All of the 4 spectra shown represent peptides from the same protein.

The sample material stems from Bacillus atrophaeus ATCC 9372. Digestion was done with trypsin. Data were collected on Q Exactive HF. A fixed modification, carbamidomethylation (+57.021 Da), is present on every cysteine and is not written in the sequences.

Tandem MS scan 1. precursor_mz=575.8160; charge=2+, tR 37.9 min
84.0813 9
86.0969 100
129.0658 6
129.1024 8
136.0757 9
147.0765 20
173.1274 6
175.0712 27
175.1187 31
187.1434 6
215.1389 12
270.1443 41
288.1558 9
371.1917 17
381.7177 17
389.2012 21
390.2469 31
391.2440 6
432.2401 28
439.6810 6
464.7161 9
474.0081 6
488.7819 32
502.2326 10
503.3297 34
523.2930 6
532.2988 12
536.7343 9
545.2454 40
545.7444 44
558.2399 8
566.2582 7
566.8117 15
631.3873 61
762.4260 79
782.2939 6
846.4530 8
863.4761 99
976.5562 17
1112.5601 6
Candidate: SSLTMQISKR
Estimated confidence: confident
Interpreted peaks:
| m/z | ion |
|---|---|
| 175.1187 | y1 |
| 390.2469 | y3 |
| 503.3297 | y4 |
| 631.3873 | y5 |
| 762.4260 | y6 |
| 381.7177 | y6^2 |
| 863.4761 | y7 |
| 432.2401 | y7^2 |
| 976.5562 | y8 |
| 488.7819 | y8^2 |
| 532.2988 | y9^2 |
| 175.0712 | b2 |
| 288.1558 | b3 |
| 389.2012 | b4 |
| 846.4530 | y7-NH3 |
| 523.2930 | y9-H2O^2 |
| 270.1443 | b3-H2O |
| 371.1917 | b4-H2O |
| 502.2326 | b5-H2O |
| 147.0765 | a2 |
| 566.8117 | p-H2O^2 |
| 187.1434 | LT-CO internal |
| 215.1389 | LT internal |
| 84.0813 | imm. K-NH3 |
| 86.0969 | imm. L/I |

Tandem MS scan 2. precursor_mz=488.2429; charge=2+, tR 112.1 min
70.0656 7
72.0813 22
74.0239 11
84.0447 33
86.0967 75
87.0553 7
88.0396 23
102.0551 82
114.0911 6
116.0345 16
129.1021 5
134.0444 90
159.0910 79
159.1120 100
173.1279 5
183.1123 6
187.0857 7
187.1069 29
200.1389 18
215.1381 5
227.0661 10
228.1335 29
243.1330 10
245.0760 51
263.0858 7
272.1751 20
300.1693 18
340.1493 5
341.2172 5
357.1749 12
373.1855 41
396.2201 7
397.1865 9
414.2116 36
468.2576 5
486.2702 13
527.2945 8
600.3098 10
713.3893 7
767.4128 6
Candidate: SVWINLED
Estimated confidence: confident
Interpreted peaks:
| m/z | ion |
|---|---|
| 134.0444 | y1 |
| 263.0858 | y2 |
| 187.1069 | b2 |
| 373.1855 | b3 |
| 486.2702 | b4 |
| 600.3098 | b5 |
| 713.3893 | b6 |
| 116.0345 | y1-H2O |
| 245.0760 | y2-H2O |
| 468.2576 | b4-H2O |
| 159.1120 | a2 |
| 200.1389 | IN-CO internal |
| 215.1381 | LE-CO internal |
| 228.1335 | IN internal |
| 243.1330 | LE internal |
| 272.1751 | WI-CO internal |
| 300.1693 | WI internal |
| 341.2172 | INL internal |
| 357.1749 | NLE internal |
| 414.2116 | WIN internal |
| 527.2945 | WINL internal |
| 72.0813 | imm. V |
| 84.0447 | imm. E-H2O |
| 86.0967 | imm. L/I |
| 87.0553 | imm. N |
| 88.0396 | imm. D |
| 102.0551 | imm. E |
| 159.0910 | imm. W |

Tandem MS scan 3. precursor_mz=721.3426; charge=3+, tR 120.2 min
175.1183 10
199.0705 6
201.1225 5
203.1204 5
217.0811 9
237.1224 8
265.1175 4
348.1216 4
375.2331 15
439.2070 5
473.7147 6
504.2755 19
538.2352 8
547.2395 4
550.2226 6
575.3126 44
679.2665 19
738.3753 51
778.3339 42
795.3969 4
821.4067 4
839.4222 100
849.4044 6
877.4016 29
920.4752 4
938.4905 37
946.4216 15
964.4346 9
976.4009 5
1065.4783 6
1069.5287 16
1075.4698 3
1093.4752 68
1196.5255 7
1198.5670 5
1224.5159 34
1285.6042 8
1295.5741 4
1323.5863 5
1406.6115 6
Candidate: DRYDEVVSEMVTYAESLR
Estimated confidence: confident
Interpreted peaks:
| m/z | ion |
|---|---|
| 175.1183 | y1 |
| 375.2331 | y3 |
| 504.2755 | y4 |
| 575.3126 | y5 |
| 738.3753 | y6 |
| 839.4222 | y7 |
| 938.4905 | y8 |
| 1069.5287 | y9 |
| 1198.5670 | y10 |
| 1285.6042 | y11 |
| 550.2226 | b4 |
| 679.2665 | b5 |
| 778.3339 | b6 |
| 877.4016 | b7 |
| 439.2070 | b7^2 |
| 964.4346 | b8 |
| 1093.4752 | b9 |
| 547.2395 | b9^2 |
| 1224.5159 | b10 |
| 1323.5863 | b11 |
| 821.4067 | y7-H2O |
| 920.4752 | y8-H2O |
| 946.4216 | b8-H2O |
| 473.7147 | b8-H2O^2 |
| 1075.4698 | b9-H2O |
| 538.2352 | b9-H2O^2 |
| 1406.6115 | b12-H2O |
| 849.4044 | a7 |
| 1065.4783 | a9 |
| 1196.5255 | a10 |
| 199.0705 | SE-H2O internal |
| 201.1225 | VT internal |
| 217.0811 | SE internal |
| 237.1224 | TY-CO internal |
| 265.1175 | TY internal |
| 348.1216 | SEM internal |

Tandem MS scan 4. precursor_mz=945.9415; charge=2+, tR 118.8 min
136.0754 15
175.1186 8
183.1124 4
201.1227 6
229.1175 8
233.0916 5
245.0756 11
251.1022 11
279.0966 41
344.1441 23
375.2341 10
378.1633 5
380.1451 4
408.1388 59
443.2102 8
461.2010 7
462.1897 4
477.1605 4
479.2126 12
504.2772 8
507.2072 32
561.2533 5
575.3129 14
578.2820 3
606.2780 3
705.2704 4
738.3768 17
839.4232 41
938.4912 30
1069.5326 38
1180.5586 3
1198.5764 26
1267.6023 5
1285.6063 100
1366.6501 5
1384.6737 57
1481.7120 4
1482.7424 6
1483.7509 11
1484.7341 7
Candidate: YDEVVSEMVTYAESLR
Estimated confidence: confident
Interpreted peaks:
| m/z | ion |
|---|---|
| 175.1186 | y1 |
| 375.2341 | y3 |
| 504.2772 | y4 |
| 575.3129 | y5 |
| 738.3768 | y6 |
| 839.4232 | y7 |
| 938.4912 | y8 |
| 1069.5326 | y9 |
| 1198.5764 | y10 |
| 1285.6063 | y11 |
| 1384.6737 | y12 |
| 1483.7509 | y13 |
| 279.0966 | b2 |
| 408.1388 | b3 |
| 507.2072 | b4 |
| 606.2780 | b5 |
| 1180.5586 | y10-H2O |
| 1267.6023 | y11-H2O |
| 251.1022 | a2 |
| 380.1451 | a3 |
| 479.2126 | a4 |
| 578.2820 | a5 |
| 183.1124 | VT-H2O internal |
| 201.1227 | VT internal |
| 229.1175 | EV internal |
| 245.0756 | DE internal |
| 344.1441 | DEV internal |
| 443.2102 | DEVV internal |
| 136.0754 | imm. Y |

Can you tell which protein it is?
Aldehyde dehydrogenase (BATR1942_08325, A0ABM5LXD2).

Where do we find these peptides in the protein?
SSLTMQISKR (2-11), DRYDEVVSEMVTYAESLR (311-328), YDEVVSEMVTYAESLR (313-328), SVWINLED (488-495).

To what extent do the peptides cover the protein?
7% of the protein: 36 of 495 residues.